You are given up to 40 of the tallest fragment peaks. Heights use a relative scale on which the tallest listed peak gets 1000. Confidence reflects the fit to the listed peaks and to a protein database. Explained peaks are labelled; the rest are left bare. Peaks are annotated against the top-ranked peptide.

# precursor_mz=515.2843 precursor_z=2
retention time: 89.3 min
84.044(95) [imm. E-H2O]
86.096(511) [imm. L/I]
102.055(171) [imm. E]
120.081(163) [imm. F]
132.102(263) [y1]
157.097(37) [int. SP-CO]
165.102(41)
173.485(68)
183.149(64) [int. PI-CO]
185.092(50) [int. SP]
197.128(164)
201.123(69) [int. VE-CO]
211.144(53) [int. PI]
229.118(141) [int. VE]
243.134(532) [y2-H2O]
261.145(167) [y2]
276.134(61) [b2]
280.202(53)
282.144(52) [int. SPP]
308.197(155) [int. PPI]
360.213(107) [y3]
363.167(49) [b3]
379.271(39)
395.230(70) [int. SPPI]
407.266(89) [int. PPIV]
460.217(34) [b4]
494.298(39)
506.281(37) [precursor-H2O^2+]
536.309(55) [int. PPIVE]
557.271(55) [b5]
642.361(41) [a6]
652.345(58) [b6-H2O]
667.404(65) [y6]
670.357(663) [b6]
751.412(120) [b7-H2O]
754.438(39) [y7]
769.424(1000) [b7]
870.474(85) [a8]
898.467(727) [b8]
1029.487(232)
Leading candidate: FQSPPIVEL
Confidence in the match: 0.99
Modifications: none | Theoretical neutral mass: 1028.5542 Da | Protein: Engulfment and cell motility protein 2 (ELMO2, Q96JJ3) | Order not shown by the fragments: F1-Q2

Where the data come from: Organism: Homo sapiens. No enzymatic digestion preceded the measurement of these peptides. Run on Orbitrap Fusion.